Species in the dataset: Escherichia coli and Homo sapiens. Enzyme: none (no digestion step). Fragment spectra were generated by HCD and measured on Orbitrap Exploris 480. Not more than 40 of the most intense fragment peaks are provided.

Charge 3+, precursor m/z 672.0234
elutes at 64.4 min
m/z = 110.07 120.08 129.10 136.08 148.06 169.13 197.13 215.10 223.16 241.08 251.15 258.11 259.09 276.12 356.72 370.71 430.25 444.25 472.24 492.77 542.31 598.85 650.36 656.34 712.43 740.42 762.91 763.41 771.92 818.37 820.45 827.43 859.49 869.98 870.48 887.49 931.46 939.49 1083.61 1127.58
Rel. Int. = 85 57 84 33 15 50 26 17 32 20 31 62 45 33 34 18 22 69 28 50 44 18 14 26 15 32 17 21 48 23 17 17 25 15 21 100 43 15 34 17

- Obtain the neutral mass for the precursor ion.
  By the relation M = (m/z − 1.00728) × 3, M is 2013.048 Da.

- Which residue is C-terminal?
  The residue is glutamate (E).

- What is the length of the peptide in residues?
  Peptide length = 17 residues.

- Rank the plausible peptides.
  HLYRGIFPVLCKDPVQE
ID confidence: confident

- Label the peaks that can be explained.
  immonium H = 110.07, immonium F = 120.08, immonium Y = 136.08, y(1) = 148.06, int. PV-CO = 169.13, int. PV = 197.13, a(2) = 223.16, b(2) = 251.15, y(2)-H2O = 258.11, y(2)-NH3 = 259.09, y(2) = 276.12, b(6) 2+ = 370.71, b(7) 2+ = 444.25, y(4) = 472.24, b(8) 2+ = 492.77, b(9) 2+ = 542.31, b(10) 2+ = 598.85, b(11) 2+ = 650.36, int. PVLCKD = 656.34, a(6) = 712.43, b(6) = 740.42, b(13)-H2O 2+ = 762.91, b(13)-H2O 2+ iso1 = 763.41, b(13) 2+ = 771.92, y(7) = 818.37, b(14) 2+ = 820.45, a(7) = 859.49, b(15) 2+ = 869.98, b(15) 2+ iso1 = 870.48, b(7) = 887.49, y(8) = 931.46, b(9) = 1083.61, y(10) = 1127.58